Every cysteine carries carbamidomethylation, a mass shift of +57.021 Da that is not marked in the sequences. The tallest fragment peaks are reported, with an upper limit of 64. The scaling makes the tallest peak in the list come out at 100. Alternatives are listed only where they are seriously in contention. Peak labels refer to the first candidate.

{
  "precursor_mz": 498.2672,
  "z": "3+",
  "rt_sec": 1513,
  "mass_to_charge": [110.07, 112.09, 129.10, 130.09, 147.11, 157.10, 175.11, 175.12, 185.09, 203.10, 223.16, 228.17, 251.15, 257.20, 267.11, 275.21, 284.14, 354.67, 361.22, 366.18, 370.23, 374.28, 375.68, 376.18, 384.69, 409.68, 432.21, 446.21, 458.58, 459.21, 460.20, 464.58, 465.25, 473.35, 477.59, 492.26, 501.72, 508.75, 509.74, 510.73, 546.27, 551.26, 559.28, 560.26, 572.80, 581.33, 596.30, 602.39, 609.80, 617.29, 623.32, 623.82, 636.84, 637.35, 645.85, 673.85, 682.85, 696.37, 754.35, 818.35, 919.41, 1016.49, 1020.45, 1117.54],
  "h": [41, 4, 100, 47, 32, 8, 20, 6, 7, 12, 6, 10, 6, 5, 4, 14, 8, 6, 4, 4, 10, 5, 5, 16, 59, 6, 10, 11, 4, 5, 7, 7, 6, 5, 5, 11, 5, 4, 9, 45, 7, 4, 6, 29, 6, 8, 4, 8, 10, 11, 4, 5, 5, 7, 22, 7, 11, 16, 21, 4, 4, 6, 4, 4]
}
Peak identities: 147.11 -> y1, 275.21 -> y2, 374.28 -> y3, 473.35 -> y4, 602.39 -> y5, 370.23 -> y6^2+, 581.33 -> y9^2+, 645.85 -> y10^2+, 696.37 -> y11^2+, 464.58 -> y11^3+, 203.10 -> b2, 617.29 -> b5, 754.35 -> b6, 446.21 -> b7^2+, 1020.45 -> b8, 510.73 -> b8^2+, 560.26 -> b9^2+, 609.80 -> b10^2+, 673.85 -> b11^2+, 129.10 -> y1-H2O, 130.09 -> y1-NH3, 257.20 -> y2-H2O, 361.22 -> y6-H2O^2+, 636.84 -> y10-H2O^2+, 185.09 -> b2-H2O, 501.72 -> b8-H2O^2+, 551.26 -> b9-H2O^2+, 175.11 -> a2, 492.26 -> parent-H2O^3+, 228.17 -> internal-VK, 267.11 -> internal-HE, 366.18 -> internal-HEV, 465.25 -> internal-HEVV, 110.07 -> imm(H), 112.09 -> imm(R-NH3), 637.35 -> y10-H2O^2+ iso1
Proposed peptides:
1. TTEERHHEVVKK (99%)
PTMs: none; Theoretical neutral mass: 1491.7794 Da; Mass error: +0.3 ppm; Intensity explained: 71%; Bond coverage: 10 of 11; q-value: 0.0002; Neutral mass: 1491.780 Da; Residues the ladder does not order: E4-R5

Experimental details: The digesting enzyme was trypsin. Instrument = Orbitrap Exploris 480; fragmentation = HCD.